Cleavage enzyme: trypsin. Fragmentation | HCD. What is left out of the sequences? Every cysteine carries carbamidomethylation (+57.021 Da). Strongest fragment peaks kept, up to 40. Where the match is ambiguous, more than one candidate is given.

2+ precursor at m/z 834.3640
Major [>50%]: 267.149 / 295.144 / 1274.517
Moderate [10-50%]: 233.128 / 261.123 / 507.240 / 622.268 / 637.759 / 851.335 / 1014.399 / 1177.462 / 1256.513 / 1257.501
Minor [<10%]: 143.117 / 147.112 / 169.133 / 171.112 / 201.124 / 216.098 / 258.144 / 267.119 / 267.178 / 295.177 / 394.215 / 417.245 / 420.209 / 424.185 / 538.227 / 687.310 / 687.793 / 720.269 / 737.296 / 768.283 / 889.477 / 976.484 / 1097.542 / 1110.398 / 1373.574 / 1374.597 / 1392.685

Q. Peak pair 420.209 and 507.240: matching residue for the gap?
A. Here the gap is 87.031, a match for serine (S) with its residue mass of 87.032.

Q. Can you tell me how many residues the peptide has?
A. Its length is 14 residues.

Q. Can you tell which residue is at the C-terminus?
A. K, that is, lysine.

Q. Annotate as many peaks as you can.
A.
  147.11 y1 +K
  420.21 y4 +GSE
  507.24 y5 +S
  622.27 y6 +D
  737.30 y7 +D
  851.34 y8 +N
  1014.40 y9 +Y
  1177.46 y10 +Y
  1274.52 y11 +P
  637.76 y11++
  1373.57 y12 +V
  295.14 b2 +FF
  394.22 b3 +V
  258.14 y2-H2O
  720.27 y7-NH3
  1256.51 y11-H2O
  1257.50 y11-NH3
  267.15 a2
  233.13 int(PY-CO)
  261.12 int(PY)
  424.19 int(PYY)
  538.23 int(PYYN)
  768.28 int(PYYNDD)

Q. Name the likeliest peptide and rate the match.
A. FFVPYYNDDSGSEK (confidence 99%)

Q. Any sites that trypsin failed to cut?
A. None were missed.